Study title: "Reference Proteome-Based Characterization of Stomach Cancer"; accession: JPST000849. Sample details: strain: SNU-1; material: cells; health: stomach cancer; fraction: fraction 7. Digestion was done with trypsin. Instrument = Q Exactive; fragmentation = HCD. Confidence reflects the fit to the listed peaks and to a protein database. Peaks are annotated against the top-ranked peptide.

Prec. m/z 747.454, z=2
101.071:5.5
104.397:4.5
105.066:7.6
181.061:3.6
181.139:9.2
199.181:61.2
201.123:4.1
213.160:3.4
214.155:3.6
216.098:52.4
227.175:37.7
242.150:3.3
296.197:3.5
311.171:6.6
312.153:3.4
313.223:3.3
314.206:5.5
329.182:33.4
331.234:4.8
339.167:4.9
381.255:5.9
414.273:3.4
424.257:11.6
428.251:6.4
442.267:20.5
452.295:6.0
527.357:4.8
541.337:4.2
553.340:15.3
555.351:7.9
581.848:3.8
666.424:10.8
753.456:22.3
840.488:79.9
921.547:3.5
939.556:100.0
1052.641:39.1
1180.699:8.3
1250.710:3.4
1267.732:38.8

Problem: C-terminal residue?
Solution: Arginine [R].

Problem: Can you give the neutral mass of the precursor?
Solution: 1492.893 Da; that is (m/z − 1.00728) times 2.

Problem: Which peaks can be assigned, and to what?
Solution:
m/z 181.139: y1
m/z 381.255: y3
m/z 452.295: y4
m/z 553.340: y5
m/z 666.424: y6
m/z 753.456: y7
m/z 840.488: y8
m/z 939.556: y9
m/z 1052.641: y10
m/z 1180.699: y11
m/z 1267.732: y12
m/z 227.175: b2
m/z 314.206: b3
m/z 442.267: b4
m/z 555.351: b5
m/z 921.547: y9-H2O
m/z 581.848: y11-H2O++
m/z 1250.710: y12-NH3
m/z 296.197: b3-H2O
m/z 424.257: b4-H2O
m/z 199.181: a2
m/z 414.273: a4
m/z 527.357: a5
m/z 201.123: internal-IS
m/z 213.160: internal-IV
m/z 214.155: internal-QI-CO
m/z 216.098: internal-SQ
m/z 242.150: internal-QI
m/z 311.171: internal-ISQ-H2O
m/z 329.182: internal-ISQ
m/z 428.251: internal-SQIV
m/z 101.071: imm. Q

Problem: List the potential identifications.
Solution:
#1 LISQIVSSITASLR[+6.0201] (99%)

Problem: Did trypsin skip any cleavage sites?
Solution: None were missed.

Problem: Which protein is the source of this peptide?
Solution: Tubulin alpha-1B chain (TUBA1B, P68363), residues 230 to 243; number of other genes with the same peptide: 4.

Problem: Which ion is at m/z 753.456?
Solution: The ion y7 gives the peak at m/z 753.456; it corresponds to the last 7 residues (SITASLR), charge 1+.

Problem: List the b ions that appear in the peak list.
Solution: b2, b3, b4 and b5.